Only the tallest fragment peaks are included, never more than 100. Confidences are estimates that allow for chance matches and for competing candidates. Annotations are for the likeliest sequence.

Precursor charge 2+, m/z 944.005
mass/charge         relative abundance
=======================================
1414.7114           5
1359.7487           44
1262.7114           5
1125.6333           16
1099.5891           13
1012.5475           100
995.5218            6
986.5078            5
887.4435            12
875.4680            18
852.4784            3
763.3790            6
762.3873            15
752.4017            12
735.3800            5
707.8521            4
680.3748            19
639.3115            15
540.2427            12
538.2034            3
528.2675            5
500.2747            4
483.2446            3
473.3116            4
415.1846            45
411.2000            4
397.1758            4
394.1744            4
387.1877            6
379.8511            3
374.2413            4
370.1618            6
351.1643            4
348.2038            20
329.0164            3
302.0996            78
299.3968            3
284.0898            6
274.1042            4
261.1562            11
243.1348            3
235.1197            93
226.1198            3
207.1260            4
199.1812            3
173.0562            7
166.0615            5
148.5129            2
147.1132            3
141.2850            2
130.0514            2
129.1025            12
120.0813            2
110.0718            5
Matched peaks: 147.11 y1, 261.16 y2, 374.24 y3, 473.31 y4, 1012.55 y9, 1125.63 y10, 1359.75 y12, 680.37 y12++, 173.06 b2, 302.10 b3, 415.18 b4, 528.27 b5, 762.39 b7, 875.47 b8, 1414.71 b13, 707.85 b13++, 129.10 y1-H2O, 995.52 y9-NH3, 284.09 b3-H2O, 397.18 b4-H2O, 274.10 a3, 387.19 a4, 500.27 a5, 207.13 internal-PH-CO, 235.12 internal-PH, 243.13 internal-EI, 348.20 internal-IPH, 411.20 internal-PANQ, 540.24 internal-PANQE, 639.31 internal-PANQEV, 110.07 imm. H
Best match: DGEIIPHIPANQEVLNK (very high)
Chemical formula: C83H135N23O27 | Calculated mass: 1885.9898 Da | Backbone bonds with an ion: 10 of 16 | Protein: Adenylosuccinate synthetase isozyme 2 (ADSS2, P30520) | Species: Homo sapiens | Measured neutral mass: 1885.995 Da | Order not fixed by the main ion series: D1-G2, P6-H7, P9-E13

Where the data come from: Material from Homo sapiens was analysed. Fragmentation used: HCD.